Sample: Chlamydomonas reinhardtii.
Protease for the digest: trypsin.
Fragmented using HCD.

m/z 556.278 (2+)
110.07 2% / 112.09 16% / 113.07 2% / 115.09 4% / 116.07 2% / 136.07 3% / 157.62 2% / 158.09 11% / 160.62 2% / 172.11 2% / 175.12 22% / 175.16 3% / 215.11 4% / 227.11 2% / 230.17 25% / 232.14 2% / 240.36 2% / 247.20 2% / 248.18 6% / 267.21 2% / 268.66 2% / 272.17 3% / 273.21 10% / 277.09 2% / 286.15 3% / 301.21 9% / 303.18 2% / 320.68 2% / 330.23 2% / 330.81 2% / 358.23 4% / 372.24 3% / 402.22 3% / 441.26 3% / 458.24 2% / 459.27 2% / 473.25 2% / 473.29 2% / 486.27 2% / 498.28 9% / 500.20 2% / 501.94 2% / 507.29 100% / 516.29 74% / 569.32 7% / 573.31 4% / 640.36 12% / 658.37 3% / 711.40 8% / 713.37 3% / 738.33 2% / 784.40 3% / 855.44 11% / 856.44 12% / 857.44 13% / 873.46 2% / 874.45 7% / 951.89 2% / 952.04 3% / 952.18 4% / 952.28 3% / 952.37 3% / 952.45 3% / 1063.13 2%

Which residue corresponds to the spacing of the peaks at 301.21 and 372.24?
They sit 71.03 apart, and that matches alanine (A) (residue mass 71.04).

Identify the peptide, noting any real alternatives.
[TMT6plex]-AAS[Phospho]GAAAAGR (0.99)

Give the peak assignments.
  112.09 R-NH3 immonium
  158.09 y1-NH3
  175.12 y1
  215.11 y2-NH3
  230.17 cleaved tag
  232.14 y2
  273.21 a1
  286.15 y3-NH3
  301.21 b1
  303.18 y3
  372.24 b2
  441.26 b3-H3PO4
  498.28 b4-H3PO4
  507.29 precursor-H3PO4++
  516.29 y6
  569.32 b5-H3PO4
  573.31 y7
  640.36 b6-H3PO4
  711.40 b7-H3PO4
  713.37 y9-H3PO4
  738.33 b6

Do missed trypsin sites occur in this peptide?
No missed cleavages.

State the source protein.
Flagellar associated protein (CHLRE_14g614850v5, A0A2K3CXH6), residues 1053 to 1062.

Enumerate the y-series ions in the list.
y1, y2, y3, y6 and y7.